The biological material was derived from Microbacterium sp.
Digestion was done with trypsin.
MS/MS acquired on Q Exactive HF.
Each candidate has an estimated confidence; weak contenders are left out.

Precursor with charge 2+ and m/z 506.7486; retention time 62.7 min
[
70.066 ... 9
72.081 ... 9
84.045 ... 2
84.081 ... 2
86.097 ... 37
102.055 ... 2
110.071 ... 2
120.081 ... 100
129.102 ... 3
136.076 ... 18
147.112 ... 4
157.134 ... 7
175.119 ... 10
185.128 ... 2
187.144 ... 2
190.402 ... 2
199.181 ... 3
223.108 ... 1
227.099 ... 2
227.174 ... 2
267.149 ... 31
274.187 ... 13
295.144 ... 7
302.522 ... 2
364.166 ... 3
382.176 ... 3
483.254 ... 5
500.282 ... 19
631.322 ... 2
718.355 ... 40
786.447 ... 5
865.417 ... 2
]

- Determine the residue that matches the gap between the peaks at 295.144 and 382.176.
  The separation is 87.032, consistent with serine (S) at residue mass 87.032.

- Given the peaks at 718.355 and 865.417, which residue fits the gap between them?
  Observed 147.062, residue mass 147.068, matched to phenylalanine (F).

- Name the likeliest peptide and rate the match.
  FFSMPEVR
Confidence: firm, 99%

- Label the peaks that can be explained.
  immonium P at 70.066, immonium V at 72.081, immonium E-H2O at 84.045, immonium E at 102.055, immonium F at 120.081, y1 at 175.119, a2 at 267.149, y2 at 274.187, b2 at 295.144, b3-H2O at 364.166, b3 at 382.176, y4-NH3 at 483.254, y4 at 500.282, y5 at 631.322, y6 at 718.355, y7 at 865.417

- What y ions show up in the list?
  y1, y2, y4, y5, y6 and y7.

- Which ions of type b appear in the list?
  b2 and b3.

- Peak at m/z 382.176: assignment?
  m/z 382.176 is labelled b3, which refers to the first 3 residues (FFS), charge 1+.

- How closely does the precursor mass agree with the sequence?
  Since the calculated m/z is 506.7497, the error works out to -2.1 ppm.